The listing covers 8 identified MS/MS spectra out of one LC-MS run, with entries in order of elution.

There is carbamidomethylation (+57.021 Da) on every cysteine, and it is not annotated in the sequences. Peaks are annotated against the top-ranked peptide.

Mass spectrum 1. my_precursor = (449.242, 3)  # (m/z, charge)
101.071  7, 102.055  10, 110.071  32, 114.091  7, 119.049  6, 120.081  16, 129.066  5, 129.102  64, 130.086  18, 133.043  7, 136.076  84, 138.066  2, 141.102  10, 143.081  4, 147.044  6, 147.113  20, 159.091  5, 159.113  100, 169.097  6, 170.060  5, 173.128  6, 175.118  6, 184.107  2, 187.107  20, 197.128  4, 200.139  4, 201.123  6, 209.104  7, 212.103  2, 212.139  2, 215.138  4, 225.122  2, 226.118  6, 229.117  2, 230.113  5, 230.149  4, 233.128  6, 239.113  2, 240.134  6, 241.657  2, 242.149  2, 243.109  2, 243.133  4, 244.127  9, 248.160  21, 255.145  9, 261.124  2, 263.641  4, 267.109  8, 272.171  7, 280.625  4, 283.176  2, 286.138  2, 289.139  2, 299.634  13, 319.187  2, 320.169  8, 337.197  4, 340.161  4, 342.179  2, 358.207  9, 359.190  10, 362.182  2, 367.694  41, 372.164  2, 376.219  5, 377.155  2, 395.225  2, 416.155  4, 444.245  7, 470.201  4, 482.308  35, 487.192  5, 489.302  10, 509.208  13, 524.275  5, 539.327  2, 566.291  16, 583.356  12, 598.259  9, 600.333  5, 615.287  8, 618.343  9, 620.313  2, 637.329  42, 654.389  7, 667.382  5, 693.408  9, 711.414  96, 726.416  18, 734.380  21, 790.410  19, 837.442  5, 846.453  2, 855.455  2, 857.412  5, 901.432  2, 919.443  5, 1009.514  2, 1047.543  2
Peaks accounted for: y1 +K = 147.113 | y2 +T = 248.160 | y3 +Q = 376.219 | y4 +I = 489.302 | y5 +E = 618.343 | y7 +DL = 846.453 | y8 +Y = 1009.514 | b2 +KA = 200.139 | b3 +H = 337.197 | b5 +YD = 615.287 | b7 +LE = 857.412 | y1-H2O = 129.102 | y1-NH3 = 130.086 | y2-H2O = 230.149 | y3-H2O = 358.207 | y3-NH3 = 359.190 | y5-H2O = 600.333 | b3-H2O = 319.187 | b3-NH3 = 320.169 | b5-NH3 = 598.259 | b5-NH3 2+ = 299.634 | int AHY = 372.164 | int HYD = 416.155 | int AHYD = 487.192 | imm. Q = 101.071 | imm. E = 102.055 | imm. H = 110.071 | imm. Y = 136.076
Interpretation: KAHYDLEIQTK (99%)

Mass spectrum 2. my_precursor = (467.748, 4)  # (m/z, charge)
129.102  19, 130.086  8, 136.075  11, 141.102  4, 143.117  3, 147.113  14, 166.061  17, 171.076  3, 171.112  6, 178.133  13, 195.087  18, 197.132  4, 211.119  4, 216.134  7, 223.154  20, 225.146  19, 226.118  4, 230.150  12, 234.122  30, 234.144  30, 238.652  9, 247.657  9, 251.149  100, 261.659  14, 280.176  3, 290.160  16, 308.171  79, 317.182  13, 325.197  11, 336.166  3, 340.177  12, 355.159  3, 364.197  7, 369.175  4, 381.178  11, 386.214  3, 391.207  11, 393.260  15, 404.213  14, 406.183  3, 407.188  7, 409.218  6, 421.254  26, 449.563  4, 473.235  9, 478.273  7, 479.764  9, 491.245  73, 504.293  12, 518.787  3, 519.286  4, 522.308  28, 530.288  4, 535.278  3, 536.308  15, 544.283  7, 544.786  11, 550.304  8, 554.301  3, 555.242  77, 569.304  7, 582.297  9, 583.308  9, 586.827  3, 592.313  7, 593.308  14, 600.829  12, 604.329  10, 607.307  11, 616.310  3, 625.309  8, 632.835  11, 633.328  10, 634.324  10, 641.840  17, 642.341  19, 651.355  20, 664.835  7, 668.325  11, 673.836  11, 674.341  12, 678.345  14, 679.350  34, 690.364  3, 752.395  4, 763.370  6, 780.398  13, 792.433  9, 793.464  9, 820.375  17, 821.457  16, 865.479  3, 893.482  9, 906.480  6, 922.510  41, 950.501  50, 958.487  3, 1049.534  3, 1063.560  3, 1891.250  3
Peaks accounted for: y1 +K = 147.113 | y2 +S = 234.144 | y3 +M(ox) = 381.178 | y5 +SS = 555.242 | y6 +L = 668.325 | y11 2+ = 625.309 | y12 2+ +P = 673.836 | y12 3+ = 449.563 | b2 +LH = 251.149 | b3 +G = 308.171 | b4 +L = 421.254 | b5 +T = 522.308 | b5 2+ = 261.659 | b10 2+ = 536.308 | b11 2+ +E = 600.829 | y1-H2O = 129.102 | y1-NH3 = 130.086 | y2-H2O = 216.134 | y3-CH4SO = 317.182 | y4-CH4SO = 404.213 | y5-CH4SO = 491.245 | y6-CH4SO = 604.329 | y9-CH4SO = 958.487 | y11-CH4SO 2+ = 593.308 | y11-H2O 2+ = 616.310 | y12-CH4SO 2+ = 641.840 | y12-H2O 2+ = 664.835 | b3-H2O = 290.160 | b5-H2O = 504.293 | b11-NH3 2+ = 592.313 | a2 = 223.154 | a3 = 280.176 | a4 = 393.260 | int PAR = 325.197 | int PQE = 355.159 | int HGLT = 409.218 | int PARPQ = 550.304 | int PARPQE = 679.350 | y12-CH4SO 2+ iso1 = 642.341 | y12 2+ iso1 = 674.341
Interpretation: LHGLTPARPQELSSM(ox)SK (99%)

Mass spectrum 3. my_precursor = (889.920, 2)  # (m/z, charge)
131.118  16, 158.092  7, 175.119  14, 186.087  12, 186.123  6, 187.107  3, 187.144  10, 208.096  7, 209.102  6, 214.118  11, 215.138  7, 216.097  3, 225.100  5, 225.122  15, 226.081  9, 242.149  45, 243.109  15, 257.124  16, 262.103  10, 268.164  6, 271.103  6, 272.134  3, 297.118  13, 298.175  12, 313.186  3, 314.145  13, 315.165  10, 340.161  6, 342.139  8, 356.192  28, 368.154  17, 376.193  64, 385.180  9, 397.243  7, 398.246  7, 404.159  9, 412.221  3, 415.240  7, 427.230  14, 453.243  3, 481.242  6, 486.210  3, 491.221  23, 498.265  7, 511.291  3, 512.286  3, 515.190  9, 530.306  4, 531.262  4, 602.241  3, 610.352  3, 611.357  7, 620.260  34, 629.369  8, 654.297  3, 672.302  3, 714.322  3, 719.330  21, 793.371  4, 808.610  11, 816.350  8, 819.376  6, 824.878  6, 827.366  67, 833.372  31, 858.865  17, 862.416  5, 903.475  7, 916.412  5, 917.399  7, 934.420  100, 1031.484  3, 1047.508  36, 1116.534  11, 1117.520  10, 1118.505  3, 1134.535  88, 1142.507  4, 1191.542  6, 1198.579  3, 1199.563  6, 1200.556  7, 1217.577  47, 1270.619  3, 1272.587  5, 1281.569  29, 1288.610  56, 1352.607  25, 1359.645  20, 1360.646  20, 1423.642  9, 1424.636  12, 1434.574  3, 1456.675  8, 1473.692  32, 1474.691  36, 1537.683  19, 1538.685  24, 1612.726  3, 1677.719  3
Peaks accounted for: y1 +R = 175.119 | y3 +SN = 376.193 | y4 +D = 491.221 | y5 +E = 620.260 | y6 +V = 719.330 | y7 +N = 833.372 | y8 +T = 934.420 | y9 +I = 1047.508 | y10 +S = 1134.535 | y11 +M(ox) = 1281.569 | y12 +A = 1352.607 | y13 +A = 1423.642 | y14 +N = 1537.683 | b2 +IQ = 242.149 | b3 +N = 356.192 | b4 +A = 427.230 | b5 +A = 498.265 | b12 = 1288.610 | y1-NH3 = 158.092 | y2-NH3 = 272.134 | y7-NH3 = 816.350 | y8-H2O = 916.412 | y8-NH3 = 917.399 | y10-H2O = 1116.534 | y11-CH4SO = 1217.577 | y13-CH4SO = 1359.645 | y14-CH4SO = 1473.692 | b2-NH3 = 225.122 | b5-NH3 = 481.242 | b7-H2O = 714.322 | int NA = 186.087 | int NV-CO = 186.123 | int IT-CO = 187.144 | int NV = 214.118 | int IT = 215.138 | int TN = 216.097 | int QN = 243.109 | int NAA = 257.124 | int QNA = 314.145 | int TNV = 315.165 | int QNAA = 385.180 | int NAAM(ox) = 404.159 | y13-CH4SO iso1 = 1360.646 | y13 iso1 = 1424.636 | y14-CH4SO iso1 = 1474.691 | y14 iso1 = 1538.685
Interpretation: IQNAAM(ox)SITNVEDSNR (99%)

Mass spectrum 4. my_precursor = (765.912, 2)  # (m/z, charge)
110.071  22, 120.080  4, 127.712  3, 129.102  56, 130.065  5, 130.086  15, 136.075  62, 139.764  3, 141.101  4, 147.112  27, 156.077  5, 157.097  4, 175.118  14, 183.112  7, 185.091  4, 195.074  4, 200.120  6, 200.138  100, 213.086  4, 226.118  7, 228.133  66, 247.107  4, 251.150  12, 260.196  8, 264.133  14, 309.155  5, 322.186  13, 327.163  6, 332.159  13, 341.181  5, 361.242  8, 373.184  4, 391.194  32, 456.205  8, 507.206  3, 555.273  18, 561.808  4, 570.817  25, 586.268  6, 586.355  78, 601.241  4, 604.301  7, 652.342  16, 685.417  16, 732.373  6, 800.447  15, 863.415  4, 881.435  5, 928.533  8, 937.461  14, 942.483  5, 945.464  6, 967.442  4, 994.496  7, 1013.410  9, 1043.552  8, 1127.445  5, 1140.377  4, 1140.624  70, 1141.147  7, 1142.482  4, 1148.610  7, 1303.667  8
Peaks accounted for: y1 +K = 147.112 | y2 +L = 260.196 | y3 +T = 361.242 | y5 +PQ = 586.355 | y6 +V = 685.417 | y7 +D = 800.447 | y8 +K = 928.533 | y9 +D = 1043.552 | y10 +P = 1140.624 | y10 2+ = 570.817 | y11 +Y = 1303.667 | y11 2+ = 652.342 | b2 +NL = 228.133 | b3 +Y = 391.194 | b8 = 945.464 | y1-H2O = 129.102 | y1-NH3 = 130.086 | y10-H2O 2+ = 561.808 | b3-H2O = 373.184 | a2 = 200.138 | int PD-CO = 185.091 | int PD = 213.086 | int PQ = 226.118 | int PQT-H2O = 309.155 | int PQT = 327.163 | int PDK = 341.181 | int PDKD = 456.205 | int PDKDV = 555.273 | imm. Y = 136.075
Interpretation: NLYPDKDVPQTLK (99%)

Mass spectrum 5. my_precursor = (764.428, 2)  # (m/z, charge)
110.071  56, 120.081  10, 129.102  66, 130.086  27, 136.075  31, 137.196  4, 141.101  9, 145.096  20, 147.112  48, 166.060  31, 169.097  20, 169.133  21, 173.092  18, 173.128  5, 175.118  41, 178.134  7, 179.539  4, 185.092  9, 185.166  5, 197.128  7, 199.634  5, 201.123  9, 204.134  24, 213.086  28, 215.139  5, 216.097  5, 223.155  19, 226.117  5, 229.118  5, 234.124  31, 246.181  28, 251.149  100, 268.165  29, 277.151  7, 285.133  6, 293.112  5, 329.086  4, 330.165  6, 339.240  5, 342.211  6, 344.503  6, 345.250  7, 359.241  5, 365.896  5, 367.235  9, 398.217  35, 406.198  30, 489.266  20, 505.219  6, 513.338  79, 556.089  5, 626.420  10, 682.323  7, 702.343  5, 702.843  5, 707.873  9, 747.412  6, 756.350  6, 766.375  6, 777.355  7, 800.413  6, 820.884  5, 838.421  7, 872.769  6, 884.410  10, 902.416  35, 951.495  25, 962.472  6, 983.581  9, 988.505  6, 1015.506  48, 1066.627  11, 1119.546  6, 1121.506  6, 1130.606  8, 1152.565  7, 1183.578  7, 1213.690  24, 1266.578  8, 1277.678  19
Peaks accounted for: y1 +K = 147.112 | y2 +V = 246.181 | y3 +V = 345.250 | y5 +PA = 513.338 | y6 +I = 626.420 | y9 +QTQ = 983.581 | y10 +M(ox) = 1130.606 | y11 +F = 1277.678 | y12 2+ +H = 707.873 | b2 +LH = 251.149 | b3 +F = 398.217 | b7 = 902.416 | b8 +I = 1015.506 | b10 +PA = 1183.578 | y1-H2O = 129.102 | y1-NH3 = 130.086 | y10-CH4SO = 1066.627 | y11-CH4SO = 1213.690 | b6-H2O = 756.350 | b7-CH4SO = 838.421 | b7-H2O = 884.410 | b8-CH4SO = 951.495 | a2 = 223.155 | int PA-CO = 141.101 | int PA = 169.097 | int PAV = 268.165 | int HF = 285.133 | int PAVV = 367.235 | imm. H = 110.071 | imm. F = 120.081
Interpretation: LHFM(ox)QTQIPAVVK (90%)

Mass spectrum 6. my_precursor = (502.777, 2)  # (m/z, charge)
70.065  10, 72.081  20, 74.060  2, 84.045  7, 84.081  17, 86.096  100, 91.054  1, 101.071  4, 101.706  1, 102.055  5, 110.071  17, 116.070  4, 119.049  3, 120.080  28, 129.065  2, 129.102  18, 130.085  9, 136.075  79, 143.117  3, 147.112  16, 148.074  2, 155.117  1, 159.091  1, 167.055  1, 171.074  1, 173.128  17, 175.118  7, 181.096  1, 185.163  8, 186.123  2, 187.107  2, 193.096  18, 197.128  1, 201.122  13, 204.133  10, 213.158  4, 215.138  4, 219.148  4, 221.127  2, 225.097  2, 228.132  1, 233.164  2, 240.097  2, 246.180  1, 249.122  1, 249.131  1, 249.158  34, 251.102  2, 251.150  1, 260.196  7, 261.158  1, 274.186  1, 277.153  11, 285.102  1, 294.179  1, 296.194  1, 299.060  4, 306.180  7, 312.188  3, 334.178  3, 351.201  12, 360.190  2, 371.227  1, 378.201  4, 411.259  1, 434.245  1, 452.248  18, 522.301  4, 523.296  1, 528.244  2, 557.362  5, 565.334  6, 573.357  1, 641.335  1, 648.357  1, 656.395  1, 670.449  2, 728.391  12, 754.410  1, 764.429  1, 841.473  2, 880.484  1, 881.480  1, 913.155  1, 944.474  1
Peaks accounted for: y1 +K = 147.112 | y2 +G = 204.133 | y3 +F = 351.201 | y4 +T = 452.248 | y5 +I = 565.334 | y6 +Y = 728.391 | y7 +L = 841.473 | b2 +YL = 277.153 | y1-H2O = 129.102 | y1-NH3 = 130.085 | y2-H2O = 186.123 | y2-NH3 = 187.107 | y3-NH3 = 334.178 | a2 = 249.158 | int IT-H2O = 197.128 | int IT = 215.138 | int TF-CO = 221.127 | int TF = 249.122 | int YIT-H2O = 360.190 | int YIT = 378.201 | imm. T = 74.060 | imm. K-NH3 = 84.081 | imm. L/I = 86.096 | imm. F = 120.080 | imm. Y = 136.075
Interpretation: YLYITFGK (99%)

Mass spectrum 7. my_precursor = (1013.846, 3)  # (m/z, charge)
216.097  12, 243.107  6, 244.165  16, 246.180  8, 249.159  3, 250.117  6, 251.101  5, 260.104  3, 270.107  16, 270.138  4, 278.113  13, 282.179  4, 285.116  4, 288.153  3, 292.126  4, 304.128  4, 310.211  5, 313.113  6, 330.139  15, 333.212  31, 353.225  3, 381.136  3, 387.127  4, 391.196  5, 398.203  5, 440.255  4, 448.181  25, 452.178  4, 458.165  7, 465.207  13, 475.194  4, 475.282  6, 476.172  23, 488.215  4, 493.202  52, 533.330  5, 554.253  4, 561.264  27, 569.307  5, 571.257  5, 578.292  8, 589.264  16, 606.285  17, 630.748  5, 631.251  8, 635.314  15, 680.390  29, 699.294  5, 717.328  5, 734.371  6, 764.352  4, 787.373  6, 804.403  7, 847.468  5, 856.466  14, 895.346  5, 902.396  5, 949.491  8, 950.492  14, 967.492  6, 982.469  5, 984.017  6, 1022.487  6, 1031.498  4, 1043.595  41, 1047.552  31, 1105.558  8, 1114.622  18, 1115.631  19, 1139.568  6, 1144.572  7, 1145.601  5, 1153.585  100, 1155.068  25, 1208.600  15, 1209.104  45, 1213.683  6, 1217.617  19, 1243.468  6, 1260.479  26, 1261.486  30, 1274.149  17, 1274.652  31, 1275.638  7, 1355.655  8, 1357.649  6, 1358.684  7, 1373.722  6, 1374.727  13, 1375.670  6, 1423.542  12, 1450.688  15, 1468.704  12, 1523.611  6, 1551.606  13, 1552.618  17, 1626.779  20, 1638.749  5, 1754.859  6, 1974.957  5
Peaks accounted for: y2 +VK = 246.180 | y3 +S = 333.212 | y5 +SI = 533.330 | y6 +F = 680.390 | y9 +PGD = 949.491 | y14 = 1450.688 | y20 2+ = 1047.552 | y22 2+ +PD = 1153.585 | y23 2+ +Q = 1217.617 | y24 2+ +I = 1274.149 | b3 +SGA = 216.097 | b4 +N = 330.139 | b5 +Y = 493.202 | b6 +I = 606.285 | y22-H2O 2+ = 1144.572 | y23-H2O 2+ = 1208.600 | y23-NH3 2+ = 1209.104 | b4-NH3 = 313.113 | b5-H2O = 475.194 | b5-NH3 = 476.172 | b6-NH3 = 589.264 | b7-NH3 = 717.328 | a5 = 465.207 | a6 = 578.292 | int GAN = 243.107 | int PDG = 270.107 | int SIS = 288.153 | int VRP = 353.225 | int NYI = 391.196 | int PDGAF = 488.215 | y24 2+ iso1 = 1274.652
Interpretation: SGANYIQPDGAFLVRPSETSPGDFSISVK (90%)

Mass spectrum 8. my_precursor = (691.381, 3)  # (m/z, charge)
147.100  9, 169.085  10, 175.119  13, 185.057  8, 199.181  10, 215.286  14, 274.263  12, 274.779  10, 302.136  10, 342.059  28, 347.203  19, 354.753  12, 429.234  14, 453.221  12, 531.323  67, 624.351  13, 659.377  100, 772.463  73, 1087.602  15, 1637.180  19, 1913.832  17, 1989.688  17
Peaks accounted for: y1 +R = 175.119 | y3 +AT = 347.203 | y5 +AL = 531.323 | y6 +Q = 659.377 | y7 +L = 772.463 | y10 +DSL = 1087.602 | b4 = 429.234 | a2 = 199.181 | int SDV = 302.136
Interpretation: LISDVQDTIDSLLQALATR (90%)

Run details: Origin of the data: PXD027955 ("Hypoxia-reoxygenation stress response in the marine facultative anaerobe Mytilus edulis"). Sample source (organism): Mytilus edulis. The protein sample was treated with trypsin for digestion. Which instrument? Q Exactive.